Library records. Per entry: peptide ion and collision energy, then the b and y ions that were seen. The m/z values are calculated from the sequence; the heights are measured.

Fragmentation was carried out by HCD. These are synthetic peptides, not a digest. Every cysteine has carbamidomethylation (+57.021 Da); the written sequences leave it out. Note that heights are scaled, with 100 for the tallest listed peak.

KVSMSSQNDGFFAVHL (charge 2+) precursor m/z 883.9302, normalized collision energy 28
228.171[8.3] "b2" | 269.161[100.0] "y2" | 315.203[6.8] "b3" | 368.229[17.3] "y3" |
439.266[10.7] "y4" | 446.243[9.3] "b4" | 586.335[7.5] "y5" | 700.319[9.2] "b13++" |
748.366[7.4] "b7" | 790.425[20.2] "y7" | 818.383[54.5] "b15++" | 905.452[11.1] "y8" |
977.436[20.9] "b9" | 1181.526[9.3] "b11" | 1234.585[13.2] "y11" | 1399.631[10.6] "b13" |
1498.699[17.5] "b14" | 1539.690[8.6] "y14"

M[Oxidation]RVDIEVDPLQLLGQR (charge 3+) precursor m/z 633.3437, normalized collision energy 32
175.119[10.7] "y1" | 237.145[1.1] "y4++" | 259.623[1.2] "b4++" | 293.687[0.6] "y5++" |
303.178[4.8] "y2" | 304.144[1.5] "b2" | 316.165[1.4] "b5++" | 357.716[2.3] "y6++" |
360.199[65.3] "y3" | 380.687[13.0] "b6++" | 403.212[1.8] "b3" | 414.259[0.9] "y7++" |
430.221[3.8] "b7++" | 462.785[38.9] "y8++" | 473.283[62.6] "y4" | 487.734[13.3] "b8++" |
518.239[24.1] "b4" | 520.298[3.2] "y9++" | 536.261[19.1] "b9++" | 586.367[73.9] "y5" |
592.803[2.6] "b10++" | 631.323[34.3] "b5" | 656.832[3.3] "b11++" | 713.374[5.0] "b12++" |
714.426[100.0] "y6" | 760.366[79.5] "b6" | 827.510[21.7] "y7" | 859.434[22.0] "b7" |
924.562[64.7] "y8" | 974.461[83.8] "b8" | 1039.589[14.9] "y9" | 1071.514[1.4] "b9" |
1138.658[3.1] "y10" | 1184.598[7.7] "b10" | 1312.657[2.5] "b11" | 1425.741[0.4] "b12"

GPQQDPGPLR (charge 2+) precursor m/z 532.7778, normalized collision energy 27
155.081[13.9] "b2" | 175.119[8.3] "y1" | 270.169[2.8] "y5++" | 283.140[9.2] "b3" |
288.203[1.0] "y2" | 327.682[1.5] "y6++" | 385.256[4.8] "y3" | 411.199[12.8] "b4" |
442.277[5.4] "y4" | 455.741[4.4] "y8++" | 504.267[11.6] "y9++" | 526.226[36.5] "b5" |
539.330[100.0] "y5" | 654.357[19.1] "y6" | 782.416[21.7] "y7" | 890.437[2.2] "b9" |
910.474[10.1] "y8"

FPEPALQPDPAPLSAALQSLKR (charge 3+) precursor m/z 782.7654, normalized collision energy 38
175.119[39.1] "y1" | 245.128[22.0] "b2" | 252.169[1.9] "y4++" | 303.214[8.9] "y2" |
372.740[4.6] "y6++" | 374.171[24.4] "b3" | 408.259[4.6] "y7++" | 416.298[6.4] "y3" |
443.777[2.4] "y8++" | 487.293[11.7] "y9++" | 503.330[28.3] "y4" | 542.261[22.2] "b5" |
543.835[6.7] "y10++" | 592.362[46.5] "y11++" | 627.880[2.8] "y12++" | 631.389[35.9] "y5" |
655.345[35.4] "b6" | 676.406[11.8] "y13++" | 744.473[35.7] "y6" | 782.446[9.2] "y15++" |
783.404[72.1] "b7" | 815.510[47.4] "y7" | 886.547[40.4] "y8" | 938.536[1.5] "y18++" |
973.579[99.7] "y9" | 995.483[50.4] "b9" | 1086.663[29.7] "y10" | 1163.573[32.2] "b11" |
1183.716[100.0] "y11" | 1254.753[7.7] "y12" | 1351.806[23.7] "y13" | 1466.833[2.0] "y14" |
1563.885[9.1] "y15"

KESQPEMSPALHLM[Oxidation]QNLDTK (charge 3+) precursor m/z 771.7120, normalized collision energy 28
147.113[28.6] "y1" | 248.160[86.2] "y2" | 258.145[11.5] "b2" | 363.187[4.7] "y3" |
473.235[15.9] "b4" | 558.279[27.2] "y9++" | 668.322[27.3] "b12++" | 698.866[13.9] "y12++" |
699.331[7.8] "b6" | 718.373[4.4] "y6" | 724.864[8.2] "b13++" | 742.382[7.2] "y13++" |
807.903[8.1] "y14++" | 830.371[5.8] "b7" | 865.408[23.2] "y7" | 917.403[14.0] "b8" |
919.432[6.5] "b16++" | 920.950[100.0] "y16++" | 975.974[8.3] "b17++" | 978.492[19.1] "y8" |
1028.495[28.5] "y18++" | 1033.488[81.3] "b18++" | 1084.012[13.9] "b19++" | 1085.493[8.4] "b10" |
1198.577[18.9] "b11"

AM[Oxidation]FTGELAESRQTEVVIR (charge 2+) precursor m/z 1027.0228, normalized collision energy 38
175.119[100.0] "y1" | 288.203[10.5] "y2" | 387.271[11.4] "y3" | 486.340[40.4] "y4" |
544.315[39.0] "y9++" | 700.896[47.7] "y12++" | 716.430[9.8] "y6" | 793.928[42.1] "y14++" |
844.452[14.7] "y15++" | 917.987[12.4] "y16++"

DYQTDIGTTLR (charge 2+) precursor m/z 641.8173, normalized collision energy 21
175.119[7.4] "y1" | 279.098[34.5] "b2" | 288.203[4.7] "y2" | 389.251[13.8] "y3" |
407.156[38.3] "b3" | 490.298[15.1] "y4" | 502.772[70.6] "y9++" | 508.204[22.4] "b4" |
547.320[97.6] "y5" | 584.304[5.4] "y10++" | 623.231[22.6] "b5" | 660.404[39.6] "y6" |
736.315[22.9] "b6" | 775.431[44.7] "y7" | 793.336[5.6] "b7" | 876.479[100.0] "y8" |
894.384[3.7] "b8" | 995.432[0.8] "b9" | 1004.537[29.4] "y9" | 1108.516[0.6] "b10"

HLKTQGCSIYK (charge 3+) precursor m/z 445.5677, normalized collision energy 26
147.113[100.0] "y1" | 251.150[39.7] "b2" | 310.176[46.6] "y2" | 333.190[10.5] "b6++" |
413.205[25.4] "b7++" | 456.721[51.1] "b8++" | 513.263[80.7] "b9++" | 542.776[33.4] "y9++" |
594.795[28.1] "b10++" | 599.318[62.2] "y10++" | 670.323[15.3] "y5" | 727.344[42.0] "y6"

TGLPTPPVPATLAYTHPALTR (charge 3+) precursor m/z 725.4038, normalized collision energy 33
159.076[7.4] "b2" | 175.119[12.1] "y1" | 272.160[8.1] "b3" | 276.167[2.7] "y2" |
347.703[3.8] "y6++" | 369.213[3.6] "b4" | 470.261[9.1] "b5" | 515.277[5.1] "y9++" |
557.341[28.3] "y5" | 622.343[2.8] "y11++" | 657.862[3.0] "y12++" | 664.366[3.2] "b7" |
694.399[9.8] "y6" | 706.388[35.4] "y13++" | 755.922[2.6] "y14++" | 795.447[12.2] "y7" |
804.449[17.8] "y15++" | 852.975[100.0] "y16++" | 903.499[5.1] "y17++" | 958.510[9.7] "y8" |
1029.548[6.2] "y9" | 1411.769[15.4] "y13" | 1607.890[3.1] "y15"

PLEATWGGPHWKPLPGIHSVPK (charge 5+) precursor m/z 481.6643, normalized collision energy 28
147.113[12.6] "y1" | 211.144[21.8] "b2" | 244.166[36.3] "y2" | 284.166[7.4] "y5++" |
340.187[18.3] "b3" | 348.878[4.1] "y10+++" | 411.224[25.9] "b4" | 417.745[44.1] "y8++" |
430.266[3.3] "y4" | 512.271[22.4] "b5" | 524.277[6.5] "b14+++" | 531.640[10.2] "y14+++" |
550.647[12.7] "y15+++" | 567.325[5.6] "y5" | 569.654[100.0] "y16+++" | 631.681[19.4] "y17+++" |
665.363[8.1] "y18+++" | 689.043[3.6] "y19+++" | 834.483[20.0] "y8"